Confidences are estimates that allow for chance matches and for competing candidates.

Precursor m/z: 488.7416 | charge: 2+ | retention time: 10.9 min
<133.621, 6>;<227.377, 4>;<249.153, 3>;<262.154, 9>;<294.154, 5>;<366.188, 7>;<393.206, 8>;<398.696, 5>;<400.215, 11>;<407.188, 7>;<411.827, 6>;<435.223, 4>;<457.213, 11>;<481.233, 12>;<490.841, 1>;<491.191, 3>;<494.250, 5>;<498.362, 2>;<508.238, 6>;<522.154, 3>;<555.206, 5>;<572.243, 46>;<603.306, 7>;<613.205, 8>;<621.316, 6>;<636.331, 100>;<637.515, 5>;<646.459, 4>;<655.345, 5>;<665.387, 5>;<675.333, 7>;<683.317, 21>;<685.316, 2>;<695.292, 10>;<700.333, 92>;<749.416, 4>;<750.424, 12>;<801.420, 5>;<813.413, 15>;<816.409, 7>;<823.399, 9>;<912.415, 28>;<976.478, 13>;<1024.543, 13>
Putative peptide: YIKDYM[+15.9949]K
ID confidence: 0.99
Mods: oxidation on M6 | Mass error: -5.0 ppm | Backbone bonds with an ion: 5 of 6 | Order not fixed by the main ion series: M6-K7
Peak annotations: [(294.154, "y2"), (457.213, "y3"), (572.243, "y4"), (700.333, "y5"), (813.413, "y6"), (508.238, "y4-CH4SO"), (555.206, "y4-NH3"), (683.317, "y5-NH3"), (398.696, "y6-NH3++"), (976.478, "prec")]

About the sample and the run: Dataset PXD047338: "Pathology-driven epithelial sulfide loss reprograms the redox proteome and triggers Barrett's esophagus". The material is from Homo sapiens. Recorded for this sample: material: esophageal biopsy. Proteolysis was carried out with trypsin. The instrument used was timsTOF Pro 2.